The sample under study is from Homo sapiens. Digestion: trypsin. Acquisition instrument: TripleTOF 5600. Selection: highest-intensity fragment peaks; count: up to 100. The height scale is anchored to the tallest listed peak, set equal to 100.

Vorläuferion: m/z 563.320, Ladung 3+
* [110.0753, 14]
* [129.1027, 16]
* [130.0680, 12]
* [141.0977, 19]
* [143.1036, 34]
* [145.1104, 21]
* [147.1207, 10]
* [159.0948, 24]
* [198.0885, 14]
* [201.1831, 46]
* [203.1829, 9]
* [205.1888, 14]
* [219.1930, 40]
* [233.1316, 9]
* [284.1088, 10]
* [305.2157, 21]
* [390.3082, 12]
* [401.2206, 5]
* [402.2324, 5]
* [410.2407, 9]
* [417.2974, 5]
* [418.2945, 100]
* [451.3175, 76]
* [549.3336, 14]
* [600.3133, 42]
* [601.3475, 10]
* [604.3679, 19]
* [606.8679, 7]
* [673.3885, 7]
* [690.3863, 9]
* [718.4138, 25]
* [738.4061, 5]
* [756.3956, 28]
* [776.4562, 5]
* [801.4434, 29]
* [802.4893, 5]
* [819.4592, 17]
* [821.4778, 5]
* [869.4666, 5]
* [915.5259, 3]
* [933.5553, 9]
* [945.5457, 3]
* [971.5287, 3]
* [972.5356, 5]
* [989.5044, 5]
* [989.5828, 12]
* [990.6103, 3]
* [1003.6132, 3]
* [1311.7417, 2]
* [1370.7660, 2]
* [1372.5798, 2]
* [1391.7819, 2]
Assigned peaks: y1 at 451.3175; y2 at 600.3133; y4 at 756.3956; y5 at 869.4666; b1 at 418.2945; b2 at 604.3679; b3 at 718.4138; b4 at 819.4592; b6 at 989.5828; b4-H2O at 801.4434; b5-NH3 at 915.5259; b6-NH3 at 972.5356; a1 at 390.3082
Likeliest peptide: [+304.2054]-LWNTLGVC[+45.9877]K[+304.2054] 99%
Chemical formula: C62[13C]14H126N18[15N]2O18S2 | Calculated monoisotopic mass: 1686.9411 Da | Intensity explained: 46% | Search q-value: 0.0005 | Taxon: Homo sapiens | Neutral mass: 1686.938 Da